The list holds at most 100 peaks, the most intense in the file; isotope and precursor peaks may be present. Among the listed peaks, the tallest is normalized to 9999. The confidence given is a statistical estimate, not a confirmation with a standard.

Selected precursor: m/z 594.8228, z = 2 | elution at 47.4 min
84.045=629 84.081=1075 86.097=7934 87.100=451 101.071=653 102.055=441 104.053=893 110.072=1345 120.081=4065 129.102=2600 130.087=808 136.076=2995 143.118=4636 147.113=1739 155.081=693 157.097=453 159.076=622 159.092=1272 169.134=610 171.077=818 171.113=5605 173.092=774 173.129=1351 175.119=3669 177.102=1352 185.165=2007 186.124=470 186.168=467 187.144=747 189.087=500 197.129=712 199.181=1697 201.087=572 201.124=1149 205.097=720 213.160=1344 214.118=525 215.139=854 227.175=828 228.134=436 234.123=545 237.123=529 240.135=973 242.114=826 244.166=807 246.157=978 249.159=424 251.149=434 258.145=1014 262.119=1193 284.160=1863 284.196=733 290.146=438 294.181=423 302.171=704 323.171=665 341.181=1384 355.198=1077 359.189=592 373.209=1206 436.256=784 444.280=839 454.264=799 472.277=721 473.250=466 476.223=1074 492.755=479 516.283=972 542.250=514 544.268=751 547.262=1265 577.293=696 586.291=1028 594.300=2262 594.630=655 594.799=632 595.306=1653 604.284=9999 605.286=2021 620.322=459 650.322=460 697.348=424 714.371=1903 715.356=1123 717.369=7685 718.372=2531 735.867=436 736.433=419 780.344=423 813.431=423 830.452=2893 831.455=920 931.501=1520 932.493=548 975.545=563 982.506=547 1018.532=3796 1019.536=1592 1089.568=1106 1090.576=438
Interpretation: VASTLLGAWDR
Probability: 99%
Modified residues: none
Elemental formula: C53H85N15O16
Calculated monoisotopic mass: 1187.6299 Da
Precursor error: +1.0 ppm
Matched intensity: 58%
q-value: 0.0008
Protein match: Mitochondrial-processing peptidase subunit beta (PSYICH_LOCUS8300, A0A9P0CSJ0)
Organism: Psylliodes chrysocephalus
Measured neutral mass: 1187.631 Da
Specificity: one end was not made by the enzyme
Residues the ladder does not order: none
Peak annotations:
mz,ion
86.097,imm L/I
87.100,imm L/I+i
143.118,a2
159.076,int. AS
159.092,imm W
171.077,int. ST-H2O
171.113,b2
175.119,y1
187.144,int. TL-CO
189.087,int. ST
197.129,int. TL-H2O
199.181,int. LL-CO
215.139,int. TL
227.175,int. LL
240.135,b3-H2O
258.145,b3
284.160,int. STL-H2O
284.196,int. LLG
290.146,y2
302.171,int. STL
341.181,b4-H2O
359.189,b4
373.209,int. ASTL
444.280,a5
454.264,b5-H2O
472.277,b5
476.223,y3
547.262,y4
604.284,y5
605.286,y5+i
717.369,y6
718.372,y6+i
813.431,y7-NH3
830.452,y7
831.455,y7+i
931.501,y8
1018.532,y9
1019.536,y9+i
1089.568,y10
1090.576,y10+i

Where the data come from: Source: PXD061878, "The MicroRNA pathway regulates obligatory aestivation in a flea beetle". The material is from Psylliodes chrysocephalus. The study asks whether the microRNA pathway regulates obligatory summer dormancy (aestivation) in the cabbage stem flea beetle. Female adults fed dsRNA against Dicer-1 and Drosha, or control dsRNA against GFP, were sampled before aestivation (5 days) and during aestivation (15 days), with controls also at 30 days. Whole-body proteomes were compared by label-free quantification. Sample conditions: material: whole body, adult females (pool of 4). Proteins were subjected to digestion with trypsin. Instrument used: Q Exactive. Fragmentation used: HCD.